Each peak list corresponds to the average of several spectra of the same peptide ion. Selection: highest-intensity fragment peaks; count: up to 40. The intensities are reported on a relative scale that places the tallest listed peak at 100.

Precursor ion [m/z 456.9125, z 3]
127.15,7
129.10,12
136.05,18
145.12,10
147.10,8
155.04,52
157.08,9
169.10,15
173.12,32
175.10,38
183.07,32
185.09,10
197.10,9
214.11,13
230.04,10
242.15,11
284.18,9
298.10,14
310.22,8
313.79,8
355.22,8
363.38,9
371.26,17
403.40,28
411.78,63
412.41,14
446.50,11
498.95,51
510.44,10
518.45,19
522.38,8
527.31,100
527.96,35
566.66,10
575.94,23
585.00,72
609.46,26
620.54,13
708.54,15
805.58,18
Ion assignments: 175.10: y(1) +R; 371.26: y(3) +PV; 527.31: y(4) +R; 411.78: y(7)^2 +PVV; 498.95: y(9)^2 +SS; 585.00: y(11)^2 +DG; 620.54: y(12)^2 +A; 157.08: y(1)-18; 609.46: y(5)-17; 446.50: y(8)-18^2; 518.45: y(10)-18^2; 575.94: y(11)-18^2; 183.07: b(2)-18; 355.22: b(4)-18; 173.12: a(2); 298.10: b(3)-18 or y(8)-18^3; 363.38: y(6)^2 or b(8)-18^2
Match: EADGSSPVVRPVR
Conf.: very high
Other contenders: none close
Modifications: none; Monoisotopic mass: 1367.7157 Da; Intensity explained: 61%; Bond coverage: 7 of 12; Order not fixed by the main ion series: D3-G4, P7-V9, P11-V12

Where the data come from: The material is from Zea mays. MS/MS fragmentation: HCD. Fragment m/z values are accurate only to about 0.5.